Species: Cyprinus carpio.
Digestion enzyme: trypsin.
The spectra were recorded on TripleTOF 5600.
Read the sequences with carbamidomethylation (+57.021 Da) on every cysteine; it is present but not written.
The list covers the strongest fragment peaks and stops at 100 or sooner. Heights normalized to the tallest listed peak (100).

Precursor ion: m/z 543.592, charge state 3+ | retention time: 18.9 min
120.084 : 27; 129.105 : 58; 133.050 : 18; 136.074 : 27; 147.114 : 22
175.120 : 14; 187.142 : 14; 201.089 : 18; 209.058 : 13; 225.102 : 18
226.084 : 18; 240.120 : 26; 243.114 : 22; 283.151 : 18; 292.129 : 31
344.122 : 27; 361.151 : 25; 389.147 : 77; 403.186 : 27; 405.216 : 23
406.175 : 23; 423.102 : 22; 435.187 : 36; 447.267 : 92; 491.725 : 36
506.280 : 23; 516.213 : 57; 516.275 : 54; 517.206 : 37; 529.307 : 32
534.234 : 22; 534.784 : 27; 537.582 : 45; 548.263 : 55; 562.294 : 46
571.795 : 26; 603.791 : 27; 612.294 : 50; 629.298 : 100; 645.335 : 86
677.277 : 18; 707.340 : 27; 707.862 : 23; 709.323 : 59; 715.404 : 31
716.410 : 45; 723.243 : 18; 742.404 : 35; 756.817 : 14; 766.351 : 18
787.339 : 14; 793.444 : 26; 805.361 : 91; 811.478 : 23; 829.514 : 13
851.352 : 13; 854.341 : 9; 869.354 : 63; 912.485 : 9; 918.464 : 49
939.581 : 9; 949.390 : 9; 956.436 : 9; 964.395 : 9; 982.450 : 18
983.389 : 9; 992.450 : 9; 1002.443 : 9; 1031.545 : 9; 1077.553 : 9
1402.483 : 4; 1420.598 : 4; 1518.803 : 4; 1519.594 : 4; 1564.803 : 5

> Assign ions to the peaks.
y1: 147.114
y4: 447.267
y5: 562.294
y6: 709.323
y7: 869.354
y7^2+: 435.187
y8: 982.450
y8^2+: 491.725
y9^2+: 548.263
y10^2+: 612.294
b3: 406.175
b4: 534.234
y6-CH4SO: 645.335
y7-CH4SO: 805.361
y7-H2O: 851.352
y7-CH4SO^2+: 403.186
y10-NH3^2+: 603.791
b2-H2O: 225.102
b2-NH3: 226.084
b3-NH3: 389.147
b4-H2O: 516.213
b4-NH3: 517.206
b5-H2O: 629.298
precursor-H2O^3+: 537.582
YQ internal: 292.129
YQL internal: 405.216
CM[Oxidation]D internal: 423.102
immonium Y: 136.074

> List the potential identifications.
QNYQLLCM[Oxidation]DGSRK
Confidence: high

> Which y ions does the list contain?
y1, y4, y5, y6, y7, y8, y9 and y10.

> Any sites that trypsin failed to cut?
1: after R12.

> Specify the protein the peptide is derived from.
Serotransferrin (A0A8C1Y1W7), residues 235 to 247; it is shared, with other genes numbering 26.